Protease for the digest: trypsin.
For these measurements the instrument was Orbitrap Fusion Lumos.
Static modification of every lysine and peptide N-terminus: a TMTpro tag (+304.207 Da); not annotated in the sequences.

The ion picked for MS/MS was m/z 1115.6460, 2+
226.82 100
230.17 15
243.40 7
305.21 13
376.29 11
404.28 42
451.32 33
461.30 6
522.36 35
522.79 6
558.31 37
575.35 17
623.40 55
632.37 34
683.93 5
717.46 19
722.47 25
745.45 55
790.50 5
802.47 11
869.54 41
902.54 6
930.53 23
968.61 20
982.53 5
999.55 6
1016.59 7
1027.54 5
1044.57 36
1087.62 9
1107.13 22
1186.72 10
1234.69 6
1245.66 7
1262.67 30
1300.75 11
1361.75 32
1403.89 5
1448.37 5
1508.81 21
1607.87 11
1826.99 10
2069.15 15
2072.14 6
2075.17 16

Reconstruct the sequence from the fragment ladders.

At charge 2+, a precursor m/z of 1115.6460 gives a neutral mass of 2229.277 Da.

Starting from water plus a proton (19.018), the y series reads from the C-terminus:
y1 451.32: +432.30 = K(+304.21)
y2 522.36: +71.04 = A
y3 623.40: +101.04 = T
y4 722.47: +99.07 = V
y5 869.54: +147.07 = F
y6 968.61: +99.07 = V
y8 1186.72: +218.11 = a gap (could be A + F, in either order)
y9 1300.75: +114.03 = N
y? 1826.99: +526.24 = residues left unassigned
Last y ion to whole peptide (MH+): 403.29 = V with the terminal +304.21

Reading the b ions from the N-terminus, with a proton (1.007) as the start:
b1 404.28: +403.27 = V with the terminal +304.21
b2 461.30: +57.02 = G
b3 575.35: +114.05 = N
b4 632.37: +57.02 = G
b5 745.45: +113.08 = L/I
b6 802.47: +57.02 = G
b7 930.53: +128.06 = Q
b8 1044.57: +114.04 = N
b10 1262.67: +218.10 = a gap (could be A + F, in either order)
b11 1361.75: +99.08 = V
b12 1508.81: +147.06 = F

Result: VGNGLGQN[gap 218.10]VFVTAK, incomplete where a mass is shown. Any L could be I.

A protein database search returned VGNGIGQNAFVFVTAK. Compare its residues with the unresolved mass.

Gap 218.10 -> AF (218.106)
Peptide mass: 2229.277 Da (calculated).

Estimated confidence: very strong, 99%
Explained peaks: 745.45 is b5, 623.40 is y3, 404.28 is b1, 869.54 is y5, 1044.57 is b8, 522.36 is y2, 632.37 is b4, 451.32 is y1, 1361.75 is b11, 1262.67 is b10, 722.47 is y4, 930.53 is b7, 1107.13 is prec-NH3++, 1508.81 is b12, 968.61 is y6, 717.46 is a5, 575.35 is b3, 305.21 is cleaved tag, 802.47 is b6, 376.29 is a1, 1300.75 is y9, 1826.99 is y15, 1186.72 is y8, 1245.66 is b10-NH3, 1234.69 is a10, 461.30 is b2, 902.54 is a7, 1027.54 is b8-NH3